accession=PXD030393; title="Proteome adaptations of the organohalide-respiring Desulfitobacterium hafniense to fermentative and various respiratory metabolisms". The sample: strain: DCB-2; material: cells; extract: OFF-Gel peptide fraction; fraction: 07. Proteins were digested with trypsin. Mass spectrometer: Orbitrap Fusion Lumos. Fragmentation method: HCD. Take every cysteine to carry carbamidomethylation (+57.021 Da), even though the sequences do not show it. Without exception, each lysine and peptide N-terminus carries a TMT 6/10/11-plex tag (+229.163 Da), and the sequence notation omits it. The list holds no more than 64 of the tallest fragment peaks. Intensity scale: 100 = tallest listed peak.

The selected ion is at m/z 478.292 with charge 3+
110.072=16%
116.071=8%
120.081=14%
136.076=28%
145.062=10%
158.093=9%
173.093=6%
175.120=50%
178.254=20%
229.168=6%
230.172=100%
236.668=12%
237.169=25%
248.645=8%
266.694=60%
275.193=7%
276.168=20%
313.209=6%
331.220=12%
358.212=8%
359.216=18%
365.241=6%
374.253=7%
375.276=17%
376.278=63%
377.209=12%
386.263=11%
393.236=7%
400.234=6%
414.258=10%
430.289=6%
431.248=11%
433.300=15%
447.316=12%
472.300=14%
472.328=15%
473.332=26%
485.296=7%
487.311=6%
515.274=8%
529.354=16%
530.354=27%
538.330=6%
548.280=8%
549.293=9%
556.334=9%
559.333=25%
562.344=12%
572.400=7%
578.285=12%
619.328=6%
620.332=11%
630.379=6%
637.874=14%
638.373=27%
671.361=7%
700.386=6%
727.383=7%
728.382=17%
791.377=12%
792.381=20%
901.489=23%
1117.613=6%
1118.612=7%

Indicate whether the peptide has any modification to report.
No, nothing to report.

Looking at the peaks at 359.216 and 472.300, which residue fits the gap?
The separation is 113.084, consistent with leucine or isoleucine (L/I) at residue mass 113.084.

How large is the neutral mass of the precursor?
1431.854 Da, obtained as 3 × (m/z − 1.00728).

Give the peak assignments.
mz,ion
175.12,y1 +R
266.69,y2++ +K
359.22,b1 +E
472.30,b2 +L
559.33,b3 +S
901.49,b6 +IND
158.09,y1-NH3
630.38,y3-NH3
331.22,a1
230.17,cleaved tag

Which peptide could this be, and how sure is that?
- ELSINDKR	95%

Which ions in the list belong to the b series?
b1, b2, b3 and b6.

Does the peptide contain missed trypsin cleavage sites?
Cleavage did not occur after K7; the total is 1.

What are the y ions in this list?
y1 and y2.